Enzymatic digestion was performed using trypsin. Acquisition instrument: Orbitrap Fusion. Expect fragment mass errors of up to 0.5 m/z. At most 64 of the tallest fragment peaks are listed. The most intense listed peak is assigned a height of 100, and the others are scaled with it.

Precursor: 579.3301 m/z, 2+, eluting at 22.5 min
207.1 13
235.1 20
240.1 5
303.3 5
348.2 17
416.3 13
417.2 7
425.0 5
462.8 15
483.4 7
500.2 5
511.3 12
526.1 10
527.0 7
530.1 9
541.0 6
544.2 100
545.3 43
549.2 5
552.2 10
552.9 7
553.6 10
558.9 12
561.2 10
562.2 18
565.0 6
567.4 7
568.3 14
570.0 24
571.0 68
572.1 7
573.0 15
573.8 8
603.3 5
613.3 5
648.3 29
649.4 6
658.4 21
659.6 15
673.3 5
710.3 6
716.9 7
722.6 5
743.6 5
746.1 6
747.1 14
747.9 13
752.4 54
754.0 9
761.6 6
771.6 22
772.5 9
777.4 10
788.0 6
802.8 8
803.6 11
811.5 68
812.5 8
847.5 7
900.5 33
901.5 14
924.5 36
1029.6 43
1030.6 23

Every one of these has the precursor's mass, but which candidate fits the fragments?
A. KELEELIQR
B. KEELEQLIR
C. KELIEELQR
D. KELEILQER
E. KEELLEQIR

Pick E, KEELLEQIR. Totals of matched b and y ions: 6 for A, 5 for B, 6 for C, 6 for D and 8 for E.

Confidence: almost certain
Peak labels: 416.3 is y3 | 658.4 is y5 | 771.6 is y6 | 900.5 is y7 | 1029.6 is y8 | 500.2 is b4 | 613.3 is b5 | 240.1 is b2-H2O | 483.4 is b4-NH3 | 772.5 is y6 isotope | 901.5 is y7 isotope | 1030.6 is y8 isotope